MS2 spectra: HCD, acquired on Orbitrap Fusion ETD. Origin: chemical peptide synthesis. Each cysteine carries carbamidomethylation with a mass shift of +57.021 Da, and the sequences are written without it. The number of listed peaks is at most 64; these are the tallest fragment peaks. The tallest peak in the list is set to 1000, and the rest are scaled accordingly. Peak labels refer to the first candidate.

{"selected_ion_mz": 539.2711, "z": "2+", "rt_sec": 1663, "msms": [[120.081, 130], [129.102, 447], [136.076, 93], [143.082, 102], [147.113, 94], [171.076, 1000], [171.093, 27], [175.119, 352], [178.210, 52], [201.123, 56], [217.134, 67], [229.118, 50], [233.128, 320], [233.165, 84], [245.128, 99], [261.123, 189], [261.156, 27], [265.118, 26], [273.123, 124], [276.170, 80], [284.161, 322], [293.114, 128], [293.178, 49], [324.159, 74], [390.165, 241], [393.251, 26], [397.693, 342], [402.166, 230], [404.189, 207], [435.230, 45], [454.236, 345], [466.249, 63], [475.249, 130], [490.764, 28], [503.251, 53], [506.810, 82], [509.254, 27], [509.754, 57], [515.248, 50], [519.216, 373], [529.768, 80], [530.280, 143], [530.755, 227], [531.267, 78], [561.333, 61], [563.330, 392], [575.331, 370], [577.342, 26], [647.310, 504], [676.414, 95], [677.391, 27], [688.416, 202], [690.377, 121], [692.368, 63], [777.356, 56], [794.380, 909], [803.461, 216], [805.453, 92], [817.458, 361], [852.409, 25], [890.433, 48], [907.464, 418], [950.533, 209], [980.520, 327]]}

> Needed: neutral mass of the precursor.
1076.528 Da [(m/z − 1.00728) × 2].

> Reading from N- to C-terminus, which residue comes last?
R, arginine.

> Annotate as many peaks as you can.
y1 +R at 175.12; y3 +ND at 404.19; y4 +D at 519.22; y5 +K at 647.31; y5 2+ at 324.16; y6 +F at 794.38; y6 2+ at 397.69; y7 +I at 907.46; y7 2+ at 454.24; b1 +[Acetyl]-Q at 171.08; b2 +I at 284.16; y2-NH3 at 273.12; y6-NH3 at 777.36; y7-NH3 at 890.43; a1 at 143.08; precursor-NH3 2+ at 530.76; internal FK at 276.17; imm F at 120.08

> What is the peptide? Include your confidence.
[Acetyl]-QIFKDNDR
Probability: 90%